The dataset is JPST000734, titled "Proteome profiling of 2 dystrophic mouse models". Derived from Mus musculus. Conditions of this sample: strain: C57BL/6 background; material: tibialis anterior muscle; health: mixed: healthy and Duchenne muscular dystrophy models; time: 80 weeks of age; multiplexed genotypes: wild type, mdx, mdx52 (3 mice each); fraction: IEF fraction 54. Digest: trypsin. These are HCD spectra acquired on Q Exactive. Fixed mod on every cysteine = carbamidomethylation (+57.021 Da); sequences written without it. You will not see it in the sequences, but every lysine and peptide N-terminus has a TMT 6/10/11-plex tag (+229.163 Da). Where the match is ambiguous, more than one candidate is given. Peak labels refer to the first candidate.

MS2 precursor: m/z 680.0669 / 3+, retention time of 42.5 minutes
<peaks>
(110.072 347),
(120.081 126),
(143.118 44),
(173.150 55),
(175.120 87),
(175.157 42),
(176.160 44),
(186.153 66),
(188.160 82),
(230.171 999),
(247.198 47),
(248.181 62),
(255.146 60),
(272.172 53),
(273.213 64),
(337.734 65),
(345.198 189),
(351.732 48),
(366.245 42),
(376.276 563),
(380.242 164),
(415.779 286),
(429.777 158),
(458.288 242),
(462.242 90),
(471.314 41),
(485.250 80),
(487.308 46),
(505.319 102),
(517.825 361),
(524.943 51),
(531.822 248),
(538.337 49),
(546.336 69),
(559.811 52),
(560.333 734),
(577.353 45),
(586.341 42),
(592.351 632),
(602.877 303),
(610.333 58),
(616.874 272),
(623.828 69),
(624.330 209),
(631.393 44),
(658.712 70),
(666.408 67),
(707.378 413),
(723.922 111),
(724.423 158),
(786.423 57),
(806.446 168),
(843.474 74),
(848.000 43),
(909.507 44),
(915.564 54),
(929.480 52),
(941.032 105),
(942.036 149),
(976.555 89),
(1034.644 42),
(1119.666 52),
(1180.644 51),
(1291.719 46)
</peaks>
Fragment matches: 376.276 y1 +K | 505.319 y2 +E | 592.351 y3 +S | 707.378 y4 +D | 806.446 y5 +V | 976.555 y7 +GL | 1180.644 y9 +GF | 345.198 b1 +D | 351.732 b2++ +K | 380.242 b3++ +G | 429.777 b4++ +V | 915.564 b5 +G | 458.288 b5++ | 531.822 b6++ +F | 1119.666 b7 +G | 560.333 b7++ | 616.874 b8++ +L | 666.408 b9++ +V | 723.922 b10++ +D | 487.308 y2-H2O | 120.081 imm(F) | 230.171 intact tag | 724.423 b10++ isotope
Proposed peptides:
1. DKGVGFGLVDSEK	secure
Modified residues: only the fixed ones
Formula: C83[13C]12H155N18[15N]3O27
Calculated monoisotopic mass: 2037.1715 Da
Error: +3.6 ppm
Matched intensity: 61%
Bonds covered: 12 of 12
Source protein: Calsequestrin-1 (Casq1, O09165)
Organism: Mus musculus
Termini: one end was not made by the enzyme
Stretches of unproven order: none